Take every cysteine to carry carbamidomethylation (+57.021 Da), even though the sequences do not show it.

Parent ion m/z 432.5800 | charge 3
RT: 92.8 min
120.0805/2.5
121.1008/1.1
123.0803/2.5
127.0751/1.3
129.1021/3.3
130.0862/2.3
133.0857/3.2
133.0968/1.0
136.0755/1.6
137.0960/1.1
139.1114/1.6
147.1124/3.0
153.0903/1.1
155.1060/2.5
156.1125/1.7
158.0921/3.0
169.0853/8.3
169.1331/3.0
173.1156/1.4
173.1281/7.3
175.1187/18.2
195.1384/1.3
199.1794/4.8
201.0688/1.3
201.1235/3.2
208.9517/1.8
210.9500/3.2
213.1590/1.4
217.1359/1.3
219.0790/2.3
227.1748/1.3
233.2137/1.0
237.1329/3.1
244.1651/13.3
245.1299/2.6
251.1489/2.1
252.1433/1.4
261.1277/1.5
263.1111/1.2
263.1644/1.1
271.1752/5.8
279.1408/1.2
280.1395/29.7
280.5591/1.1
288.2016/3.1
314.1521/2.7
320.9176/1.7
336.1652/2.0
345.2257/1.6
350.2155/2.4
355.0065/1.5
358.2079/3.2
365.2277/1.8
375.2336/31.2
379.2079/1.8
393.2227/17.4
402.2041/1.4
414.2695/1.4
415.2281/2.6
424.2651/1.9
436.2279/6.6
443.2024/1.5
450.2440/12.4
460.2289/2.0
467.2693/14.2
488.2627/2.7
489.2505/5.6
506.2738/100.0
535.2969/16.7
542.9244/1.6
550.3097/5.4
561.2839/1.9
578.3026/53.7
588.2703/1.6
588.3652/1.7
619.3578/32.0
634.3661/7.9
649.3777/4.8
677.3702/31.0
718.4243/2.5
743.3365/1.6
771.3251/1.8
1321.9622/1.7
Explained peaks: 506.2738 y4, 578.3026 b5, 619.3578 y5, 375.2336 y3, 677.3702 b6, 280.1395 b2, 175.1187 y1, 393.2227 b3, 450.2440 b4, 173.1281 internal SI-CO, 436.2279 internal HIGQ, 271.1752 y2-NH3, 489.2505 y4-NH3, 550.3097 a5, 649.3777 a6, 358.2079 y3-NH3, 201.1235 internal SI, 288.2016 y2, 158.0921 y1-NH3, 488.2627 y4-H2O, 245.1299 y4-NH3²⁺, 415.2281 y7-NH3²⁺, 718.4243 y6, 219.0790 internal MS, 251.1489 internal HI, 365.2277 a3, 213.1590 internal VI, 252.1433 a2, 201.0688 internal MS-H2O
Matches: {"[+43.0058]-VHIGQVIMSIR": "very high"}
Modifications: carbamylation on the N-terminus
Calculated mass: 1294.7180 Da
Mass error: +0.2 ppm
Observed mass: 1294.718 Da

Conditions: Sampled organism(s): Homo sapiens. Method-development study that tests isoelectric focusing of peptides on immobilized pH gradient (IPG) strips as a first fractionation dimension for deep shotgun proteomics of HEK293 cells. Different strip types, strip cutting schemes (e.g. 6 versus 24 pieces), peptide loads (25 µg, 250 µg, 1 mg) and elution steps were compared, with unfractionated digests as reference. Experimental condition: run type: fraction series; strain: HEK293; material: cells; dose: 1 mg peptide; fraction: 06. Peptides were generated by digestion with trypsin. MS2 fragmentation method: HCD.